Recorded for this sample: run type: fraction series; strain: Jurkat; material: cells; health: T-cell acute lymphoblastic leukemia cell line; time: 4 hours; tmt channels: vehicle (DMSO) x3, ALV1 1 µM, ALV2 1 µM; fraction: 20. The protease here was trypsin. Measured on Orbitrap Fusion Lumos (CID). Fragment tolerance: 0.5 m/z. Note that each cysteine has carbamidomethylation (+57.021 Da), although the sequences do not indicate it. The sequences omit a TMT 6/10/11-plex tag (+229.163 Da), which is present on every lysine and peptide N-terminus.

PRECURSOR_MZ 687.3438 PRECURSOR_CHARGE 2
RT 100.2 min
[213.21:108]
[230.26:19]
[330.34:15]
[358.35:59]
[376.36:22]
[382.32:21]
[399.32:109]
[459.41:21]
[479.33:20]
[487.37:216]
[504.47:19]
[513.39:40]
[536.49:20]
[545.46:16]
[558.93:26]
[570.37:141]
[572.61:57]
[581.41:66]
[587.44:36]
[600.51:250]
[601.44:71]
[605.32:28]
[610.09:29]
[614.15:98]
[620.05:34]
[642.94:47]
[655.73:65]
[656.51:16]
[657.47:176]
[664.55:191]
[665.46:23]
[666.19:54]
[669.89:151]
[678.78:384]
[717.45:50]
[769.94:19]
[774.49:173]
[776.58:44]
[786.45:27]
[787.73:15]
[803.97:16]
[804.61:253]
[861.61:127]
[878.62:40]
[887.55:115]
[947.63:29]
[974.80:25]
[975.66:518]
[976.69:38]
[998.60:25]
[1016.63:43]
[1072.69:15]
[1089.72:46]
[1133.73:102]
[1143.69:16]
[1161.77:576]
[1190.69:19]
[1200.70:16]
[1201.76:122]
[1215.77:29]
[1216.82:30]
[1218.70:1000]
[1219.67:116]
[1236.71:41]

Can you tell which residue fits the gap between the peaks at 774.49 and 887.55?
They sit 113.06 apart, and that matches leucine or isoleucine (L/I) (residue mass 113.08).

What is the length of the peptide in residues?
Peptide length = 10 residues.

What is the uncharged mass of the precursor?
Subtract 1.00728 from the m/z and multiply the result by 2: 1372.673 Da.

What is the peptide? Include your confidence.
QEIGFGNWGH (prob. 0.99)

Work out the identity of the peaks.
y2 (213.21); a1 (330.34); b1 (358.35); y3-NH3 (382.32); y3 (399.32); a2 (459.41); b2 (487.37); y4 (513.39); y5 (570.37); a3 (572.61); b3 (600.51); b3 isotope (601.44); b4 (657.47); precursor-H2O^2 (678.78); y6 (717.45); y7 (774.49); a5 (776.58); b5 (804.61); b6 (861.61); y8 (887.55); a7 (947.63); b7 (975.66); b7 isotope (976.69); y9-H2O (998.60); y9 (1016.63); a8 (1133.73); b8-H2O (1143.69); b8 (1161.77); b9-H2O (1200.70); b9-NH3 (1201.76); b9 (1218.70); b9 isotope (1219.67)

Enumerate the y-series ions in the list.
y2, y3, y4, y5, y6, y7, y8 and y9.